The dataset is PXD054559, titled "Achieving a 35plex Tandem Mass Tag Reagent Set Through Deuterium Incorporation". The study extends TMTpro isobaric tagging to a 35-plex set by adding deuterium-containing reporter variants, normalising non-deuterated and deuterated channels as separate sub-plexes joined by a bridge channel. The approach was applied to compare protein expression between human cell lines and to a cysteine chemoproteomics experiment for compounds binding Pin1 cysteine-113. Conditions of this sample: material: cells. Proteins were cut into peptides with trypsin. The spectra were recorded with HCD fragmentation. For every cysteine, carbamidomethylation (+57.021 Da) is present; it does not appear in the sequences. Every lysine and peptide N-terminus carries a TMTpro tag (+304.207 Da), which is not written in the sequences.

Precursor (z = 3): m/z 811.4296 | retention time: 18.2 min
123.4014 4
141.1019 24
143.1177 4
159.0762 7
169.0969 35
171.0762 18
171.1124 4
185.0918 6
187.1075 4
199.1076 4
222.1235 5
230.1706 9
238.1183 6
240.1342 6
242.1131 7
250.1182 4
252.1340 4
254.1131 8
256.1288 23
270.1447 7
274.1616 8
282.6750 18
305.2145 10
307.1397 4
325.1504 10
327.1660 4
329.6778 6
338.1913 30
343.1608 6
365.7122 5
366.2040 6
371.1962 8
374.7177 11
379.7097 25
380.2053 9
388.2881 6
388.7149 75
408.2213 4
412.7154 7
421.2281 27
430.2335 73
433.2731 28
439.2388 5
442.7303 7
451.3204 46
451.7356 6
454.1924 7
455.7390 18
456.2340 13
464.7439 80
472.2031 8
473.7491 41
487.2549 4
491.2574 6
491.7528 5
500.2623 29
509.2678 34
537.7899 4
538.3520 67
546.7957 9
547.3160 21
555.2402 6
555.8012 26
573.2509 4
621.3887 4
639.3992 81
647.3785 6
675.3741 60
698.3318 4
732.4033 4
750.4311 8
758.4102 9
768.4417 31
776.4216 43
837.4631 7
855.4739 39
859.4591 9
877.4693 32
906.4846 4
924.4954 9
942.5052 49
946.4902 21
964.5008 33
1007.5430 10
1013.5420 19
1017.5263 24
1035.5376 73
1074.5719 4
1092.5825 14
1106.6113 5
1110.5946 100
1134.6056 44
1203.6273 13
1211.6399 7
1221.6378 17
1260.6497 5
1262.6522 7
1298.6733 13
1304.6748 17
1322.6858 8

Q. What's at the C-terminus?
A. The residue is lysine (K).

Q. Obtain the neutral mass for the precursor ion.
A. Using (m/z − 1.00728) × 3, the mass is 2431.267 Da.

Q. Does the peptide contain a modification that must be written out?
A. No reportable modification.

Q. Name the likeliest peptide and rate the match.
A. QNQTTSAVSTPASSETSK 0.99

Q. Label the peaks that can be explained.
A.
- y1, 451.32
- y2, 538.35
- y3, 639.40
- y4, 768.44
- y5, 855.47
- y6, 942.51
- y7, 1013.54
- y8, 1110.59
- y8^2+, 555.80
- y9, 1211.64
- y10, 1298.67
- b1, 433.27
- b2, 547.32
- b3, 675.37
- b4, 776.42
- b5, 877.47
- b6, 964.50
- b7, 1035.54
- b8, 1134.61
- b9, 1221.64
- b10, 1322.69
- y3-H2O, 621.39
- y4-H2O, 750.43
- y5-H2O, 837.46
- y6-H2O, 924.50
- y8-H2O, 1092.58
- y8-H2O^2+, 546.80
- b4-H2O, 758.41
- b5-H2O, 859.46
- b6-H2O, 946.49
- b7-H2O, 1017.53
- b9-H2O, 1203.63
- b10-H2O, 1304.67
- a3, 647.38
- a7, 1007.54
- a8, 1106.61
- PA-CO internal, 141.10
- AV-CO internal, 143.12
- SA internal, 159.08
- PA internal, 169.10
- AV internal, 171.11
- VS internal, 187.11
- TP internal, 199.11
- PAS-H2O internal, 238.12
- TPA-H2O internal, 252.13
- PAS internal, 256.13
- TPA internal, 270.14
- PASS internal, 343.16
- PASSE internal, 472.20
- PASSET internal, 573.25
- intact tag, 305.21

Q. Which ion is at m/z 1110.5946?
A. For m/z 1110.5946, the assignment is y8: the last 8 residues (PASSETSK), charge 1+.

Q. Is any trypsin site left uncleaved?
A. None.